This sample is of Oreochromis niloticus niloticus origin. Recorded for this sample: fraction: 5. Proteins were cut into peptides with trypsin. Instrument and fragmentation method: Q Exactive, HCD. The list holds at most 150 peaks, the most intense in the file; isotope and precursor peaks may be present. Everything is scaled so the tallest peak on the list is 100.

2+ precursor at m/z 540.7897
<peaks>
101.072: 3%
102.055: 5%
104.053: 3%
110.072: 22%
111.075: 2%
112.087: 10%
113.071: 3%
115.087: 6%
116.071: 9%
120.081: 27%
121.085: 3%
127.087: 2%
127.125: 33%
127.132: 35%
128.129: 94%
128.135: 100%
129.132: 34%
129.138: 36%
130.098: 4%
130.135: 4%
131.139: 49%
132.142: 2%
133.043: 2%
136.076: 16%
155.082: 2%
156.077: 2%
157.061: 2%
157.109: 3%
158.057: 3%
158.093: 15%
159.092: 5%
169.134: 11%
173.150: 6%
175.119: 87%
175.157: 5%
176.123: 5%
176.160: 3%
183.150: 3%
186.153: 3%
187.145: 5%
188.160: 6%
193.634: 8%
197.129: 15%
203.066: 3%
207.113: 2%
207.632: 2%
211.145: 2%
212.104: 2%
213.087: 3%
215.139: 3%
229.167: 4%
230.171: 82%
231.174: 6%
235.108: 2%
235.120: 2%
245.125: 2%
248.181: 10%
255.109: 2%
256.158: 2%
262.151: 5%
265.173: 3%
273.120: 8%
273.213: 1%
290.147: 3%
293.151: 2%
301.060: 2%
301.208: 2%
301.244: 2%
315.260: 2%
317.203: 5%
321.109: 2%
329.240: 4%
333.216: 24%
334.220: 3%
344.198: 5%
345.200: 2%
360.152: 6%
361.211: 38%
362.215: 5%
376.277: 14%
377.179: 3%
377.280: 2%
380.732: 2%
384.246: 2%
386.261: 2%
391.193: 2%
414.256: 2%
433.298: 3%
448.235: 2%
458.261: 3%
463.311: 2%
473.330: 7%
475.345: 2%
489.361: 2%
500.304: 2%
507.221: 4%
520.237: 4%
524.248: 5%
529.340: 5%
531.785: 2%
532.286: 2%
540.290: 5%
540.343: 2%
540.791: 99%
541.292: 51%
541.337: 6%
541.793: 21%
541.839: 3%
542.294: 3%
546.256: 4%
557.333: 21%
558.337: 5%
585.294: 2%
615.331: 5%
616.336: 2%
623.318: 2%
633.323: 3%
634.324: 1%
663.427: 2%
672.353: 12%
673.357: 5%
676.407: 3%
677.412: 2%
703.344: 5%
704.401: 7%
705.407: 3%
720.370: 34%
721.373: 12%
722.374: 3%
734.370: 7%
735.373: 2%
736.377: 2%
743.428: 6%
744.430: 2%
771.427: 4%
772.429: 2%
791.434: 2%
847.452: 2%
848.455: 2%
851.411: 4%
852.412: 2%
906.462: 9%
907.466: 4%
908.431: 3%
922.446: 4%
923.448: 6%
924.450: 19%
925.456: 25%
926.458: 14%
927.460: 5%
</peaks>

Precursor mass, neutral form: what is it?
The calculation (m/z − 1.00728) × 2 returns 1079.565 Da.

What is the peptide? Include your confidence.
(+229.16)-MPVFSDR (confident, 99%)

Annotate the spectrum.
  104.053 imm(M)
  112.087 imm(R-NH3)
  120.081 imm(F)
  121.085 imm(F) isotope
  127.125 reporter
  127.132 reporter
  128.129 reporter
  128.135 reporter
  129.132 reporter
  129.138 reporter
  130.135 reporter
  131.139 reporter
  132.142 reporter isotope
  157.109 y1-H2O
  158.093 y1-NH3
  169.134 int PV-CO
  175.119 y1
  176.123 y1 isotope
  197.129 int PV
  203.066 int SD
  207.113 int FS-CO
  230.171 whole tag
  231.174 whole tag isotope
  235.108 int FS
  273.120 y2-NH3
  290.147 y2
  333.216 a1
  334.220 a1 isotope
  344.198 int PVF
  345.200 int PVF isotope
  360.152 y3-NH3
  361.211 b1
  362.215 b1 isotope
  377.179 y3
  458.261 b2
  507.221 y4-NH3
  524.248 y4
  529.340 a3
  531.785 parent-H2O²⁺
  532.286 parent-H2O²⁺ isotope
  540.791 parent²⁺
  541.292 parent²⁺ isotope
  541.793 parent²⁺ 2nd isotope
  542.294 parent²⁺ 3rd isotope
  546.256 int PVFSD
  557.333 b3
  558.337 b3 isotope
  623.318 y5
  676.407 a4
  677.412 a4 isotope
  703.344 y6-NH3
  704.401 b4
  705.407 b4 isotope
  720.370 y6
  721.373 y6 isotope
  722.374 y6 2nd isotope
  791.434 b5
  906.462 b6
  907.466 b6 isotope

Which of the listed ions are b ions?
b1, b2, b3, b4, b5 and b6.